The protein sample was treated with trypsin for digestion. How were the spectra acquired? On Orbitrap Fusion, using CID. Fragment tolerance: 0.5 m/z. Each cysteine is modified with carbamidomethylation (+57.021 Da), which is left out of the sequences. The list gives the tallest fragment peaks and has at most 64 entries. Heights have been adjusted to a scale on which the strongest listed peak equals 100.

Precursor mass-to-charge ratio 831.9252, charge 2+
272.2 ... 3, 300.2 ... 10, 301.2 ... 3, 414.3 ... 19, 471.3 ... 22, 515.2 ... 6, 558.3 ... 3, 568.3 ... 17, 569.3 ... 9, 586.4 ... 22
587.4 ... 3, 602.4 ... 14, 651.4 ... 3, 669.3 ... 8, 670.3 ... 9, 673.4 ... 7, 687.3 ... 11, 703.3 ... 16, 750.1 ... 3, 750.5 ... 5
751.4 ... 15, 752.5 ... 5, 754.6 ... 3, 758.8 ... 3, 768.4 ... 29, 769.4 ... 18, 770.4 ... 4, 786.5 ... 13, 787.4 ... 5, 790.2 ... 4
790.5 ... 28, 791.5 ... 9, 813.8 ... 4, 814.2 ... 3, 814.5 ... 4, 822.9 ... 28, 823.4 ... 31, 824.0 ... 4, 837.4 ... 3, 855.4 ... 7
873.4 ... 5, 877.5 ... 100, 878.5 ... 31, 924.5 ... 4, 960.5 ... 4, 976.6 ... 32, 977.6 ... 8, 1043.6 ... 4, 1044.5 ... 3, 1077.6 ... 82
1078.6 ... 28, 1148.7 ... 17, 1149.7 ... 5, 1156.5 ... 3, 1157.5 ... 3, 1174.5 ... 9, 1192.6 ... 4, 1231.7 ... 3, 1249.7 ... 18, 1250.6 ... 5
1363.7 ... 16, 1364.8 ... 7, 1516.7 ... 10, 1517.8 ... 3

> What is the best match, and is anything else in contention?
LWNTATVSSTMGPGIK
Reliability: 99%

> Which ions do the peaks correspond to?
877.5: y9; 1077.6: y11; 976.6: y10; 878.5: y9 13C; 768.4: b7-18; 790.5: y8; 1078.6: y11 13C; 822.9: precursor-18^2+; 471.3: y5; 586.4: b5; 414.3: b3 or y4; 1249.7: y13; 1148.7: y12; 568.3: b5-18; 1363.7: y14; 703.3: y7; 602.4: y6; 786.5: b7; 687.3: b6; 300.2: b2; 1516.7: b15; 670.3: b6-17; 791.5: y8 13C; 1174.5: b11-18; 977.6: y10 13C; 669.3: b6-18; 1364.8: y14 13C; 855.4: b8-18; 673.4: y14-18^2+; 515.2: b4; 1149.7: y12 13C; 873.4: b8; 1250.6: y13 13C; 787.4: b7 13C; 1192.6: b11; 1043.6: b10-18; 960.5: b9; 1517.8: b15 13C; 587.4: b5 13C; 272.2: a2; 558.3: a5

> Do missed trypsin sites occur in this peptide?
No.

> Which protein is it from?
Ribosomal protein (AB1Y20_022200, A0AB34JFN0), residues 245 to 260.

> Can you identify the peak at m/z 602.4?
m/z 602.4 = y6; the last 6 residues (MGPGIK), charge 1+.